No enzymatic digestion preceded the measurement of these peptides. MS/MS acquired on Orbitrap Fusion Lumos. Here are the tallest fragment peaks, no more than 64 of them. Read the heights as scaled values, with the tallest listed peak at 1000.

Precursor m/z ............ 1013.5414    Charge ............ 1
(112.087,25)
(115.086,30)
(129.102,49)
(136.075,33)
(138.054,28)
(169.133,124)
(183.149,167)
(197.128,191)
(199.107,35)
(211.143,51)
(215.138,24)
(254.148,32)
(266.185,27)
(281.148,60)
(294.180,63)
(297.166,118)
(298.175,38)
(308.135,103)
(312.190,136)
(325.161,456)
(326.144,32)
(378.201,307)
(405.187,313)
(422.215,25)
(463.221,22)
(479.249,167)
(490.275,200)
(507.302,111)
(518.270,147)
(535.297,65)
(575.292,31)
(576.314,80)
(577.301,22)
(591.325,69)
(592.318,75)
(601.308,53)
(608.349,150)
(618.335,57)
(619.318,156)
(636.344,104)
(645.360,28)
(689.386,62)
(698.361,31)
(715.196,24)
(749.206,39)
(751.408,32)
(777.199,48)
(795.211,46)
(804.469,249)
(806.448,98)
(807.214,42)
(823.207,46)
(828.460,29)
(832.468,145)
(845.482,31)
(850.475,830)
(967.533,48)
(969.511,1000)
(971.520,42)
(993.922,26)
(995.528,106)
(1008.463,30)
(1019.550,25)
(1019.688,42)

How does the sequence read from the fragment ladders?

The 1+ precursor ion, m/z 1013.5414, has neutral mass 1012.534 Da.

y series, C-terminal residue first, counted from water plus a proton (19.018):
y2 281.148: +262.130 = a gap that fits V + Y (order open)
y3 378.201: +97.053 = P
y4 479.249: +101.048 = T
y6 689.386: +210.137 = a gap that fits L/I + P (order open)
y7 845.482: +156.096 = R
What remains between the final y ion and the whole peptide (MH+)? 168.06 = an open gap

b series, read from the N-terminus, beginning at a proton (1.007):
b ion 325.161: +324.154 = an open gap
b ion 422.215: +97.054 = P
b ion 535.297: +113.082 = L/I
b ion 636.344: +101.047 = T
b ion 832.468: +196.124 = a gap that fits P + V (order open)
Subtracting water and the last b ion from MH+: 163.06 = Y

Joining the ladders at b 832.468 and y 281.148: 99.07 = V

Reading, N- to C-terminus: {168.06}RPLTPVY (unresolved stretches are given as masses). I and L are not distinguished.

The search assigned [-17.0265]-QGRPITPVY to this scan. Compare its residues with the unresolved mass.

Gap 168.06 -> [-17.0265]-QG (168.053)
The whole peptide comes to 1012.534 Da, against 1012.534 measured.

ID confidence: almost certain, 99%
Assigned peaks: y2 at 281.148 | y3 at 378.201 | y4 at 479.249 | y6 at 689.386 | y7 at 845.482 | b3 at 325.161 | b4 at 422.215 | b5 at 535.297 | b6 at 636.344 | b8 at 832.468 | y7-NH3 at 828.460 | b4-NH3 at 405.187 | b5-NH3 at 518.270 | b6-H2O at 618.335 | b6-NH3 at 619.318 | a3 at 297.166 | a5 at 507.302 | a6 at 608.349 | a8 at 804.469 | precursor-H2O at 995.528 | internal PIT-H2O at 294.180 | internal TPV at 298.175 | internal PIT at 312.190 | imm(R-NH3) at 112.087 | imm(Y) at 136.075